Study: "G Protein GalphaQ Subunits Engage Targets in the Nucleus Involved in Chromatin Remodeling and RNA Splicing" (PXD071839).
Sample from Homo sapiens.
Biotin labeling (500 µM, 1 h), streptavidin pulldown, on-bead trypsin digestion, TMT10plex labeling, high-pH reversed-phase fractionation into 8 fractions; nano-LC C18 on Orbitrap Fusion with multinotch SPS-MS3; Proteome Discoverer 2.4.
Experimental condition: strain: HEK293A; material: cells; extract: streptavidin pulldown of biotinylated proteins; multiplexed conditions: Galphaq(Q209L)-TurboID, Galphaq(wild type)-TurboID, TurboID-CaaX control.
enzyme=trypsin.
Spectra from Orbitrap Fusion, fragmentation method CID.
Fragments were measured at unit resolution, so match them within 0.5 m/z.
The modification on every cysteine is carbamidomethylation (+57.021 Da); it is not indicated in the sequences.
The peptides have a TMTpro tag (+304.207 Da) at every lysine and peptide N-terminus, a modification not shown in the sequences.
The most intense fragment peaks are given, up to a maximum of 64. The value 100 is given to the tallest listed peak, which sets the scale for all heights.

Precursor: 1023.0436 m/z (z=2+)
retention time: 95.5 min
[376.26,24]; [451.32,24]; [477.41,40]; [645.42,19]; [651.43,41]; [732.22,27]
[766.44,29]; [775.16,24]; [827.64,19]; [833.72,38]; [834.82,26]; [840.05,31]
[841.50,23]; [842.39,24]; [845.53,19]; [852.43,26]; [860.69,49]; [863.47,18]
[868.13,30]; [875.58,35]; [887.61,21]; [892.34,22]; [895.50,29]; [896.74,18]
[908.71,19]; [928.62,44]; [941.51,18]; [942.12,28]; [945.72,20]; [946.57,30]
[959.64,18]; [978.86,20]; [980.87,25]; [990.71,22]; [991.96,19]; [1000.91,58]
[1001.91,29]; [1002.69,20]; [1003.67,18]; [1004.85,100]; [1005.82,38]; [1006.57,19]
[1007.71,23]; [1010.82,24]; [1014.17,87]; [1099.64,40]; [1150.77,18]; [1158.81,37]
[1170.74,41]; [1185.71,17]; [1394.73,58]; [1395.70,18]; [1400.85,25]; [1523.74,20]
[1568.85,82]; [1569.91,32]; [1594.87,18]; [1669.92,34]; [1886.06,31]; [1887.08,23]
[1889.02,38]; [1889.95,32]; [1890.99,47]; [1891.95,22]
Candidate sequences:
- ATPATEAGFEDEAK (99%)
Formula: C77[13C]14H143N17[15N]4O31
Explained intensity: 40%
Bonds covered: 10 of 13
Source protein: Sterol regulatory element-binding protein 2 (SREBF2, Q12772)
Residues: 647-660
Measured neutral mass: 2044.073 Da
Residues the ladder does not order: P3-A4, T5-E6, G8-F9
Ions assigned:
- b1+, 376.26
- y1+, 451.32
- b2+, 477.41
- b4+, 645.42
- y3+, 651.43
- y4+, 766.44
- b6+, 875.58
- y5+, 895.50
- b7-H2O+, 928.62
- b7+, 946.57
- prec-H2O++, 1014.17
- y7+, 1099.64
- b9+, 1150.77
- y8+, 1170.74
- b11+, 1394.73
- b11+ M+1, 1395.70
- y10+, 1400.85
- b12+, 1523.74
- y12+, 1568.85
- y12+ M+1, 1569.91
- b13+, 1594.87
- y13+, 1669.92